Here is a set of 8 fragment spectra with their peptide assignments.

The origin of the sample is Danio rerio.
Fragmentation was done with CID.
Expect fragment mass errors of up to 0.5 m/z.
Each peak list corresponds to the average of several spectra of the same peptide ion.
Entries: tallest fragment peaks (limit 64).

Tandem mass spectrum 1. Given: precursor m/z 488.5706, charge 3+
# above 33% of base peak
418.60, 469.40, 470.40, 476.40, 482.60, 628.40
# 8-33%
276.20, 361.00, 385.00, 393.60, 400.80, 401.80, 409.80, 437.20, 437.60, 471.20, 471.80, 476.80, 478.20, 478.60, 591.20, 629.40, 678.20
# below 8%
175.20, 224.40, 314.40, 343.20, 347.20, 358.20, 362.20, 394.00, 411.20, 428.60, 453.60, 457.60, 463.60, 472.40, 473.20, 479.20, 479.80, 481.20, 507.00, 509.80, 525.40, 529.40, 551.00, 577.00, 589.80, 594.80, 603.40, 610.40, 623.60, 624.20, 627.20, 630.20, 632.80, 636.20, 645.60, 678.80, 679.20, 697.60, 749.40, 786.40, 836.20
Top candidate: AQSELVSASDEATR, confident, 99%
PTMs: none
Formula: C58H98N18O26
What each peak is:
* 175.20 = y1
* 276.20 = y2
* 347.20 = y3
* 385.00 = b8-H2O^2+
* 393.60 = b8^2+
* 409.80 = y8-H2O^2+
* 418.60 = y8^2+
* 437.20 = b9^2+
* 476.40 = y4
* 482.60 = precursor-H2O^3+
* 529.40 = b5
* 591.20 = y5
* 628.40 = b6
* 629.40 = b6 isotope
* 632.80 = y12^2+
* 678.20 = y6
* 749.40 = y7
* 786.40 = b8

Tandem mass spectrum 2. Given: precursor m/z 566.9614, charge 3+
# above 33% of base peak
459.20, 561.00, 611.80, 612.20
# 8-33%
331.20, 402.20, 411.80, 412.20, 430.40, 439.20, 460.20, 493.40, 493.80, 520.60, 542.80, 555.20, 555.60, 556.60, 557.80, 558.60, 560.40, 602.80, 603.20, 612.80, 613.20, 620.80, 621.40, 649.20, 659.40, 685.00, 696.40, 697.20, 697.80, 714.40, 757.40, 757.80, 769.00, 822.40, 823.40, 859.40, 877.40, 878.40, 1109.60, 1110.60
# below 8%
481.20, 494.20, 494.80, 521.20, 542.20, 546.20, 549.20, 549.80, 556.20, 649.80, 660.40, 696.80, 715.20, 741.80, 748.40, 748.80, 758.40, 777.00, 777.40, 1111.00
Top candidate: GQSVDQVYYSIGALAK, confident, 99%
PTMs: none
Formula: C76H119N19O25
What each peak is:
* 331.20 = y3
* 402.20 = y4
* 411.80 = y8^2+
* 430.40 = b8-H2O^2+
* 439.20 = b8^2+
* 459.20 = y5
* 460.20 = y5 isotope
* 493.40 = y9^2+
* 520.60 = b9^2+
* 542.80 = y10^2+
* 555.20 = b10-H2O^2+ or y6-NH3
* 561.00 = precursor-H2O^3+
* 611.80 = b11-H2O^2+
* 620.80 = b11^2+
* 649.20 = b12^2+
* 659.40 = y7
* 660.40 = y7 isotope
* 685.00 = b13^2+
* 697.20 = b7-NH3
* 714.40 = b7
* 748.40 = y14-H2O^2+
* 757.40 = y14^2+
* 777.00 = b15^2+
* 822.40 = y8
* 823.40 = y8 isotope
* 859.40 = b8-H2O
* 877.40 = b8

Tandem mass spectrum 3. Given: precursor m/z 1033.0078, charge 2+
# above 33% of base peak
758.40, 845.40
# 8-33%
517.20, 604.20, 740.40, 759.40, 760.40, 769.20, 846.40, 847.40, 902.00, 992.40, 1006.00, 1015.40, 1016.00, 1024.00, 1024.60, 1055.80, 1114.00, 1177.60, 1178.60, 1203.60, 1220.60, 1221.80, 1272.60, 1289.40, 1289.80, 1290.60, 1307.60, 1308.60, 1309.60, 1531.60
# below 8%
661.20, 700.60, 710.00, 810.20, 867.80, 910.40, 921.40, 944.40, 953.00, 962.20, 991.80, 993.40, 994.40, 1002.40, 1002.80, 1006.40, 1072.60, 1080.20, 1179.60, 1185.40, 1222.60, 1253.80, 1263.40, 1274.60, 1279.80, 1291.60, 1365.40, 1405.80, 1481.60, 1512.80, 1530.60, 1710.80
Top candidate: LLQTEDSTGQFSPGSPSSVK, confident, 99%
PTMs: none
Formula: C88H141N23O34
What each peak is:
* 517.20 = y5
* 604.20 = y6
* 661.20 = y7
* 740.40 = y8-H2O
* 758.40 = y8
* 845.40 = y9
* 846.40 = y9 isotope
* 992.40 = y10
* 993.40 = y10 isotope
* 1024.00 = precursor-H2O^2+
* 1177.60 = y12
* 1203.60 = b11-NH3
* 1220.60 = b11
* 1290.60 = b12-NH3
* 1291.60 = b12-NH3 isotope
* 1307.60 = b12
* 1308.60 = b12 isotope
* 1530.60 = b15-H2O
* 1531.60 = b15-NH3
* 1710.80 = y17

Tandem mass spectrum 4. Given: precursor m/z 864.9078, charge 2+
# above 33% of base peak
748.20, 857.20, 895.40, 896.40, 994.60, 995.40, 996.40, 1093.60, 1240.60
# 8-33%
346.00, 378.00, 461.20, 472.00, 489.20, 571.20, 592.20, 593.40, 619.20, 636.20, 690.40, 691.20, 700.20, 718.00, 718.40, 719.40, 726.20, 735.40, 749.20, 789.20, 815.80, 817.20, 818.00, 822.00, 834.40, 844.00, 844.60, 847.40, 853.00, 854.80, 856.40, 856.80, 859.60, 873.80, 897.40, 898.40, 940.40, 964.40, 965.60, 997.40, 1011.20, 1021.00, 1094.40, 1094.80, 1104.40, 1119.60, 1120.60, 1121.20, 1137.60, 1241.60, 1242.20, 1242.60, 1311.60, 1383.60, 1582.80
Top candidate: MDGNAFVVFGVMDGAAK, confident, 99%
PTMs: none
Formula: C76H117N19O23S2
What each peak is:
* 461.20 = y5
* 489.20 = b5
* 592.20 = y6
* 619.20 = b6-NH3
* 636.20 = b6
* 691.20 = y7
* 718.40 = b7-NH3
* 735.40 = b7
* 748.20 = y8
* 749.20 = y8 isotope
* 834.40 = b8
* 895.40 = y9
* 896.40 = y9 isotope
* 964.40 = b9-NH3
* 994.60 = y10
* 995.40 = y10 isotope
* 1093.60 = y11
* 1094.40 = y11 isotope
* 1119.60 = b11-H2O
* 1120.60 = b11-NH3
* 1137.60 = b11
* 1240.60 = y12
* 1241.60 = y12 isotope
* 1311.60 = y13
* 1383.60 = b13
* 1582.80 = b16

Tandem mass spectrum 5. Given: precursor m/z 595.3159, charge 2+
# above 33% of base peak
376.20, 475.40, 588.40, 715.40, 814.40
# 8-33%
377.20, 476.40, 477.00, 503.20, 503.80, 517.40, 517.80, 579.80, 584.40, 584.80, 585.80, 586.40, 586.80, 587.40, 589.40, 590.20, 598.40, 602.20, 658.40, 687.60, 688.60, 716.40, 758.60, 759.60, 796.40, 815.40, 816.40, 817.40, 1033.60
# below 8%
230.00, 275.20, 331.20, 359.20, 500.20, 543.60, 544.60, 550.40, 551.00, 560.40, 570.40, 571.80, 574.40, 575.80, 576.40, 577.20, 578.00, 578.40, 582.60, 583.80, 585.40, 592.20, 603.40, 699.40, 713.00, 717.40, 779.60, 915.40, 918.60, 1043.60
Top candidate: GVDC(+57.02)AVLVTQK, confident, 99%
PTMs: carbamidomethylation on C4
Formula: C50H88N14O17S
What each peak is:
* 275.20 = y2
* 359.20 = y3-NH3
* 376.20 = y3
* 377.20 = y3 isotope
* 475.40 = y4
* 476.40 = y4 isotope
* 503.20 = b5
* 517.40 = y9^2+
* 570.40 = y5-H2O
* 586.40 = precursor-H2O^2+
* 588.40 = y5
* 589.40 = y5 isotope
* 602.20 = b6
* 687.60 = y6
* 688.60 = y6 isotope
* 715.40 = b7
* 716.40 = b7 isotope
* 758.60 = y7
* 796.40 = b8-H2O
* 814.40 = b8
* 815.40 = b8 isotope
* 915.40 = b9
* 918.60 = y8
* 1033.60 = y9
* 1043.60 = b10

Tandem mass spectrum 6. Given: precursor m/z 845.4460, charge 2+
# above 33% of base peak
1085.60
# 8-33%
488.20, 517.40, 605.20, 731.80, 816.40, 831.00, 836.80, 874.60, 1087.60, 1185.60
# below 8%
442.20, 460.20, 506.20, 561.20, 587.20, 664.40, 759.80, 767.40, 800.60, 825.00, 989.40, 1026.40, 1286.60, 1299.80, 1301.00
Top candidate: GVAYDVPNPLFLEQK, confident, 99%
PTMs: none
Formula: C79H120N18O23
Source protein: Lanosterol 14-alpha demethylase (cyp51, Q1JPY5)
Position in protein: 134-148
What each peak is:
* 488.20 = b5-H2O
* 506.20 = b5
* 517.40 = y4
* 587.20 = b6-H2O
* 605.20 = b6
* 664.40 = y5
* 731.80 = y12^2+
* 767.40 = y13^2+
* 816.40 = b8
* 836.80 = precursor-H2O^2+
* 874.60 = y7
* 1026.40 = b10
* 1085.60 = y9
* 1286.60 = b12
* 1299.80 = y11
* 1301.00 = y11 isotope

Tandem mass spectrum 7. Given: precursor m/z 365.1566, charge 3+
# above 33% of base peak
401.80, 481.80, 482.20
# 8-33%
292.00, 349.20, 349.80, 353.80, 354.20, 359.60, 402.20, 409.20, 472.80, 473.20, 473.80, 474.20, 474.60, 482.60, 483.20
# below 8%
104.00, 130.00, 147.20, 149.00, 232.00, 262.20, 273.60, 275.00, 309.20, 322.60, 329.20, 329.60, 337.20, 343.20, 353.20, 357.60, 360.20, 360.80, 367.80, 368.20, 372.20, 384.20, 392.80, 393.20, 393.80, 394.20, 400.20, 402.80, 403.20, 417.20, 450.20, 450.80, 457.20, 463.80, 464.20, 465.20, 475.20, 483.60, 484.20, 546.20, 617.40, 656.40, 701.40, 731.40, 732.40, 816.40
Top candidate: MC(+57.02)ANAHFDK, confident, 99%
PTMs: carbamidomethylation on C2
Formula: C45H68N14O14S2
What each peak is:
* 147.20 = y1
* 262.20 = y2
* 273.60 = y4^2+
* 292.00 = b2
* 309.20 = y5^2+
* 343.20 = b6^2+
* 401.80 = y7^2+
* 409.20 = y3
* 472.80 = y8-H2O^2+
* 481.80 = y8^2+
* 546.20 = y4
* 617.40 = y5
* 731.40 = y6

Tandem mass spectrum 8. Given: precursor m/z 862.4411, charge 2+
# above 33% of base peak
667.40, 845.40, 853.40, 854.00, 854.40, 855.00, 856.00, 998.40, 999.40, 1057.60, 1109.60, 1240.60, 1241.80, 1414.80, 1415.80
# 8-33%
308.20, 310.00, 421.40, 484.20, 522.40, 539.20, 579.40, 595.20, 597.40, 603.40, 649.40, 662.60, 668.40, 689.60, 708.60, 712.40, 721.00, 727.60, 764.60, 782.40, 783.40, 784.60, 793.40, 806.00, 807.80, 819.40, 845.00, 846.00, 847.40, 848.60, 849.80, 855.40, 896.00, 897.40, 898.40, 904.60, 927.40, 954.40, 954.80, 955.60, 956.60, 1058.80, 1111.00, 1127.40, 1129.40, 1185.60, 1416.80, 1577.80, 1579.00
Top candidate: LGISLIETDDKNDYK, confident, 99%
PTMs: none
Formula: C75H122N18O28
What each peak is:
* 484.20 = b5
* 539.20 = y4
* 579.40 = b6-H2O
* 597.40 = b6
* 649.40 = y5-H2O
* 667.40 = y5
* 668.40 = y5 isotope
* 721.00 = y12^2+
* 782.40 = y6
* 806.00 = y14^2+
* 853.40 = precursor-H2O^2+
* 897.40 = y7
* 898.40 = y7 isotope
* 998.40 = y8
* 999.40 = y8 isotope
* 1057.60 = b10
* 1127.40 = y9
* 1185.60 = b11
* 1240.60 = y10
* 1414.80 = b13
* 1415.80 = b13 isotope
* 1577.80 = b14
* 1579.00 = b14 isotope